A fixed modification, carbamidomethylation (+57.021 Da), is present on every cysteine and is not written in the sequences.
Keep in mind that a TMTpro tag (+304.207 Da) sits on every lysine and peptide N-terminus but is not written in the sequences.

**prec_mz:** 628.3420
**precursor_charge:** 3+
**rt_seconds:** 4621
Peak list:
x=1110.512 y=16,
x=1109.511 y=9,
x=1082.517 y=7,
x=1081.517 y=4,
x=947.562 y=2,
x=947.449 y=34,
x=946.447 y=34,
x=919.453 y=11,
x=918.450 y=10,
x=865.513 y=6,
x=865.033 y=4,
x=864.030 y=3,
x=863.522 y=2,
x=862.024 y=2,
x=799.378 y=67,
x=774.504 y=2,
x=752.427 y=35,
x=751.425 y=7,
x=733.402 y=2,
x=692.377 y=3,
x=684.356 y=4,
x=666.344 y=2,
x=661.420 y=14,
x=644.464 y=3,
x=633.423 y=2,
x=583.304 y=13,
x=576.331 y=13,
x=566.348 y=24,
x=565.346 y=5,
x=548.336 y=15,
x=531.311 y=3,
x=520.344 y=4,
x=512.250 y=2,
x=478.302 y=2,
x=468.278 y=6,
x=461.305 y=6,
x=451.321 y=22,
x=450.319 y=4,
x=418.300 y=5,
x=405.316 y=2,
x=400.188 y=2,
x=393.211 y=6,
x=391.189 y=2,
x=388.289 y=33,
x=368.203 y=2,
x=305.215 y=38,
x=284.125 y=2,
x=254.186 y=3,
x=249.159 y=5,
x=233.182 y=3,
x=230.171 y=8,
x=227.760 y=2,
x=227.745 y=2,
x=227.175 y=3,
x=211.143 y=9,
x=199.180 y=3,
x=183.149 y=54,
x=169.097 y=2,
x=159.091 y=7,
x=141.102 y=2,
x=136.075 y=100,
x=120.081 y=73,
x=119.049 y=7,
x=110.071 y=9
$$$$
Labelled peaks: y1+ +K (451.321) | y2+ +D(-h2o) (548.336) | y3+ +L (661.420) | y4+ +I (774.504) | b1+ +Y (468.278) | b2+ +D (583.304) | b3+ +T (684.356) | b4+ +D (799.378) | b5+ +F (946.447) | b6+ +Y (1109.511) | y2-NH3+ (531.311) | b3-H2O+ (666.344) | a5+ (918.450) | a6+ (1081.517) | IL-CO internal (199.180) | IL internal (227.175) | imm(F) (120.081) | imm(Y) (136.075) | intact tag (305.215) | a5+ 13C (919.453) | b5+ 13C (947.449)
Best match: YDTDFYILD(-h2o)K
Est. probability: 90%
Mods: dehydration on D9
Molecular formula: C77[13C]14H133N13[15N]4O25
Calculated mass: 1882.0010 Da
Precursor error: +1.7 ppm
Intensity explained: 59%
Protein match: Aspartate--tRNA ligase, cytoplasmic (DARS1, P14868)
Measured neutral mass: 1882.004 Da
Residues the ladder does not order: none

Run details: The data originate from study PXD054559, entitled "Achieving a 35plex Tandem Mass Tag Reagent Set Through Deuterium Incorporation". The sample derives from Homo sapiens. Experimental condition: material: cells. For digestion, trypsin was used. These are HCD spectra.